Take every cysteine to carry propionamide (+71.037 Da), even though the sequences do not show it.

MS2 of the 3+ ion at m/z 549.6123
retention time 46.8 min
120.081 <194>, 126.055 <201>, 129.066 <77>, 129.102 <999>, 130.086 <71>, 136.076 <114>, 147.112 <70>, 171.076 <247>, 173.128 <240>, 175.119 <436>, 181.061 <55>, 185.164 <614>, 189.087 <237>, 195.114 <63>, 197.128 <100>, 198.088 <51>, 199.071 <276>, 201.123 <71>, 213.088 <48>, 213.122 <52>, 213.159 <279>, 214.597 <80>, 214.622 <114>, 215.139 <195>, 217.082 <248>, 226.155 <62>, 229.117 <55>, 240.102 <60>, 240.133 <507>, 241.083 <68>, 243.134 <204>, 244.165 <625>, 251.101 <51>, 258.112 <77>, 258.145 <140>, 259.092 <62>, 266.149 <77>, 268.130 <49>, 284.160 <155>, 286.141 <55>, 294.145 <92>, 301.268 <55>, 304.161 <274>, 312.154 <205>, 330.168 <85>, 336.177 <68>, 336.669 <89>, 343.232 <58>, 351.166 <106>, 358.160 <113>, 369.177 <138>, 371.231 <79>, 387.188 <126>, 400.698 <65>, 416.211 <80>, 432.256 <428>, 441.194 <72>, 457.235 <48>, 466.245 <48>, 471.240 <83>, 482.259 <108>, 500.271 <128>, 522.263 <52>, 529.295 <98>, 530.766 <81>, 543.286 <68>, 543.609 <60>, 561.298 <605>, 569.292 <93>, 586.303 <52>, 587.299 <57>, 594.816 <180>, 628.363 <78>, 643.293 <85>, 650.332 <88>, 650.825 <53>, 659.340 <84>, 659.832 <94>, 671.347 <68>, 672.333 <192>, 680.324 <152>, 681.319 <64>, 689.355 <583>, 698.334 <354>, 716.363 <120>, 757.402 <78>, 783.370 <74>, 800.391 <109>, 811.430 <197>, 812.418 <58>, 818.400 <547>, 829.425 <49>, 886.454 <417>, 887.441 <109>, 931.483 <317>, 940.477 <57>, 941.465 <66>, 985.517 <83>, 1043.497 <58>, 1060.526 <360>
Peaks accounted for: 561.298: y4 | 689.355: y5 | 818.400: y6 | 240.133: internal EK-H2O | 175.119: y1 | 432.256: y3 | 1060.526: y8 | 698.334: b6-H2O | 931.483: y7 | 199.071: b2-H2O | 304.161: y2 | 217.082: b2 | 173.128: internal SI-CO | 189.087: a2 | 312.154: b3-H2O | 243.134: internal IE | 215.139: internal IE-CO | 672.333: b11++ | 594.816: y9++ | 258.145: internal EK | 369.177: internal EKE-H2O | 500.271: internal IEKE | 387.188: internal EKE | 800.391: y6-H2O | 569.292: b5-H2O | 336.669: y5-NH3++ | 650.332: y10-H2O++ | 330.168: b3 | 659.340: y10++ | 530.766: y8++ | 371.231: internal IEK | 441.194: b4-H2O | 201.123: internal SI | 543.286: y4-H2O | 336.177: y5-H2O++ | 671.347: y5-H2O | 400.698: y6-H2O++ | 543.609: parent-H2O+++ | 1043.497: y8-NH3 | 587.299: b5 | 650.825: y10-NH3++ | 586.303: y9-NH3++ | 829.425: b7 | 457.235: y7-H2O++ | 466.245: y7++
Best hit: ESIEKEIEQEKER - firm
Chemical formula: C68H115N19O28
Calculated monoisotopic mass: 1645.8159 Da
Precursor mass error: -0.5 ppm
Intensity explained: 53%
Observed mass: 1645.815 Da

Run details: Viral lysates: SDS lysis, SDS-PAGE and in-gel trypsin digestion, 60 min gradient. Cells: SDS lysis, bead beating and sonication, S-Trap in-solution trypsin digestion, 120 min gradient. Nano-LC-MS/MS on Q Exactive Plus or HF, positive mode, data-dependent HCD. Experimental condition: method: Q Exactive HF. Protease used: trypsin. Frag. method: HCD.